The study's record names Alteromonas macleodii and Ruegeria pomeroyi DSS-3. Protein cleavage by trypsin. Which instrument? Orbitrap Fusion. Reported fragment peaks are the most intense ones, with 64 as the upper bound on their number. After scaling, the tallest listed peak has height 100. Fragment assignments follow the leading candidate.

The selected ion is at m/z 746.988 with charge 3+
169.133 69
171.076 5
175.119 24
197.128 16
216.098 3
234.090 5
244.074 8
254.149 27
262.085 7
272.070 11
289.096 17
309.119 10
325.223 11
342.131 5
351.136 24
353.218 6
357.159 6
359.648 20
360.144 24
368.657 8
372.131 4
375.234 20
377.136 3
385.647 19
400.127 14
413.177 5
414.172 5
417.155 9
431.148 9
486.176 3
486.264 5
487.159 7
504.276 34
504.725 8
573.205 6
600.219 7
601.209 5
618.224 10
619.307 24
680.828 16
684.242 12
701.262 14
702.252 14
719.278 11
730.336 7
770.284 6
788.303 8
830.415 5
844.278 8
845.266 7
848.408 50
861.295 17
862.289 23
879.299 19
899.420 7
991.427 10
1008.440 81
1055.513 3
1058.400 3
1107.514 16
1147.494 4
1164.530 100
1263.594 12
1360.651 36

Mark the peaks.
175.119: y1 +R | 375.234: y3 +SL | 504.276: y4 +E | 619.307: y5 +D | 848.408: y7 +TQ | 1008.440: y8 +C(cam) | 504.725: y8²⁺ | 1107.514: y9 +V | 1164.530: y10 +G | 1263.594: y11 +V | 1360.651: y12 +P | 680.828: y12²⁺ | 289.096: b2 +QC(cam) | 417.155: b3 +Q | 618.224: b5 +SN | 719.278: b6 +T | 879.299: b7 +C(cam) | 486.264: y4-H2O | 730.336: y6-NH3 | 1147.494: y10-NH3 | 272.070: b2-NH3 | 400.127: b3-NH3 | 486.176: b4-H2O | 487.159: b4-NH3 | 600.219: b5-H2O | 601.209: b5-NH3 | 701.262: b6-H2O | 702.252: b6-NH3 | 861.295: b7-H2O | 862.289: b7-NH3 | 1058.400: b9-NH3 | 169.133: int(PV-CO) | 197.128: int(PV) | 216.098: int(QS) | 234.090: int(TC(cam)-CO) | 244.074: int(TC(cam)-H2O) | 254.149: int(PVG) | 262.085: int(TC(cam)) | 353.218: int(PVGV) | 357.159: int(C(cam)PV)

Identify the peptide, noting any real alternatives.
QC(cam)QSNTC(cam)PVGVC(cam)TQDESLR
Reliability: 0.99
Not ruled out: -